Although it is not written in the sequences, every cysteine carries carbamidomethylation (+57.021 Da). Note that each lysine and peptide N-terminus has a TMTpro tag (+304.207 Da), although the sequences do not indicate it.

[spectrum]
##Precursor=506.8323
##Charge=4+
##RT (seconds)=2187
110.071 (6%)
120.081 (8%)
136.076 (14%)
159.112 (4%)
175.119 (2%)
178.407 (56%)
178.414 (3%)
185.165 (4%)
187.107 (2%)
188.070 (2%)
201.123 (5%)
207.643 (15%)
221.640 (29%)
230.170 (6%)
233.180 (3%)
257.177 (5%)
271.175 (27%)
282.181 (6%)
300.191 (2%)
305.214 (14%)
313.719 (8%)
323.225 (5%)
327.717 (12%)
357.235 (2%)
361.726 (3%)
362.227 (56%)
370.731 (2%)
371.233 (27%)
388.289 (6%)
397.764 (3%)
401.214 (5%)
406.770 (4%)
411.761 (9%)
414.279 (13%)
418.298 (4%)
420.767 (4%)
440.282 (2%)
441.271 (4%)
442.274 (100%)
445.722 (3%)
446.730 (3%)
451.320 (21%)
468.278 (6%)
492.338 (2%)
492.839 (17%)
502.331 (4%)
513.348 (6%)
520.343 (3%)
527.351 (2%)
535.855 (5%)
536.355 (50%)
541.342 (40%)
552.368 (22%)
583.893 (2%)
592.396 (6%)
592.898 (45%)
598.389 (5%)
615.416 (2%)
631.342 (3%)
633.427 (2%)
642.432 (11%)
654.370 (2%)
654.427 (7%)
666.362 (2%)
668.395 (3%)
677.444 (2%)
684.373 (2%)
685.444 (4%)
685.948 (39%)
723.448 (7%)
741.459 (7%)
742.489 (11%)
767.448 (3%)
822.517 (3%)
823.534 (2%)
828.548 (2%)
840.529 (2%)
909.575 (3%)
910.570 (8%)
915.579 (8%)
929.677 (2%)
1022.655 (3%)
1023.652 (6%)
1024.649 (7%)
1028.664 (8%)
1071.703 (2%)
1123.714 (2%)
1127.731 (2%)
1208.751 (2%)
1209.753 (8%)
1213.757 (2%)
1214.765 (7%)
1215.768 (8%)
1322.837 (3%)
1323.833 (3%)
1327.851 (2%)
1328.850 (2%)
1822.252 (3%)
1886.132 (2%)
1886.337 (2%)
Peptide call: HVLSVLSKTK (prob. 0.99)
Modified residues: only the fixed ones
Theoretical neutral mass: 2023.2975 Da
Explained intensity: 66%
Bond coverage: 9 of 9
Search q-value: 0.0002
Source protein: Glutathione synthetase (GSS, P48637)
Protein positions: 165-174
Observed mass: 2023.300 Da
Order taken from the database: none
Peaks accounted for: 442.274 b1 | 362.227 b4-H2O^2+ | 536.355 y4^2+ | 592.898 y5^2+ | 541.342 b2 | 685.948 y7^2+ | 221.640 b1^2+ | 271.175 b2^2+ | 371.233 b4^2+ | 552.368 y2 | 451.320 y1 | 492.839 y3^2+ | 305.214 cleaved tag | 414.279 a1 | 327.717 b3^2+ | 742.489 y8^2+ | 642.432 y6^2+ | 411.761 b5-H2O^2+ | 741.459 b4 | 723.448 b4-H2O | 654.427 b3 | 513.348 a2 | 282.181 internal VLS-H2O | 110.071 H immonium | 201.123 internal LS | 159.112 internal SV-CO | 420.767 b5^2+ | 502.331 precursor-H2O^4+ | 520.343 internal SK | 822.517 b5-H2O | 300.191 internal VLS | 840.529 b5 | 527.351 y4-H2O^2+ | 633.427 y6-H2O^2+ | 187.107 internal SV | 583.893 y5-H2O^2+ | 1071.703 y4

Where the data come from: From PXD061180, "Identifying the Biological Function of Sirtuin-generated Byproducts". The biological material was derived from Homo sapiens. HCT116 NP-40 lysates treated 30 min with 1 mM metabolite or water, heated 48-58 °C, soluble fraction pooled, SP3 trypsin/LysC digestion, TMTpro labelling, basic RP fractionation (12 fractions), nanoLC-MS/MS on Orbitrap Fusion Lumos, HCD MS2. Sample conditions: strain: HCT116; material: cell lysate; extract: soluble fraction after 48-58 °C heat gradient; multiplexed treatments: water control, O-acetyl-ADP-ribose, ADP-ribose, nicotinamide, NAD, AMP (1 mM each). enzyme=trypsin. Peptides were fragmented with HCD and the spectra were recorded on Orbitrap Fusion Lumos.